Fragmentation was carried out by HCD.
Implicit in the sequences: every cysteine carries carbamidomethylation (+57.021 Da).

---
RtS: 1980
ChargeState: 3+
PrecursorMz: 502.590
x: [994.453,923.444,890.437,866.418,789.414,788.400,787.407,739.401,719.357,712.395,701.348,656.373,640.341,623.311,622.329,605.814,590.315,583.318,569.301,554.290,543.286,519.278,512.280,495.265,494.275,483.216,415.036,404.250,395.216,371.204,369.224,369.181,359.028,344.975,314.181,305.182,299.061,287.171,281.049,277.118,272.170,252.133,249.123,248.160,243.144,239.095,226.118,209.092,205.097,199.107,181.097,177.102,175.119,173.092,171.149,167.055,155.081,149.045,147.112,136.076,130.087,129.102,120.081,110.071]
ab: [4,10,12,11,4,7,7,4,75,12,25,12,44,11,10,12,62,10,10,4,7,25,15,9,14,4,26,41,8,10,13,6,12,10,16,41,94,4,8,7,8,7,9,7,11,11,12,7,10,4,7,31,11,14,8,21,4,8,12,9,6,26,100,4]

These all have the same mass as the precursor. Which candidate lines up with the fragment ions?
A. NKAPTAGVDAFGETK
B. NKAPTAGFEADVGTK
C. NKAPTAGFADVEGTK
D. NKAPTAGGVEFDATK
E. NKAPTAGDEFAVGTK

Candidate B, NKAPTAGFEADVGTK.

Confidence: 0.99
Annotation: 147.112 y1 | 248.160 y2 | 305.182 y3 | 404.250 y4 | 519.278 y5 | 590.315 y6 | 719.357 y7 | 866.418 y8 | 923.444 y9 | 243.144 b2 | 314.181 b3 | 512.280 b5 | 583.318 b6 | 640.341 b7 | 787.407 b8 | 129.102 y1-H2O | 130.087 y1-NH3 | 287.171 y3-H2O | 701.348 y7-H2O | 226.118 b2-NH3 | 494.275 b5-H2O | 622.329 b7-H2O | 623.311 b7-NH3 | 155.081 TA-H2O internal | 173.092 TA internal | 177.102 GF-CO internal | 181.097 PT-H2O internal | 199.107 PT internal | 205.097 GF internal | 249.123 FE-CO internal | 277.118 FE internal | 120.081 F immonium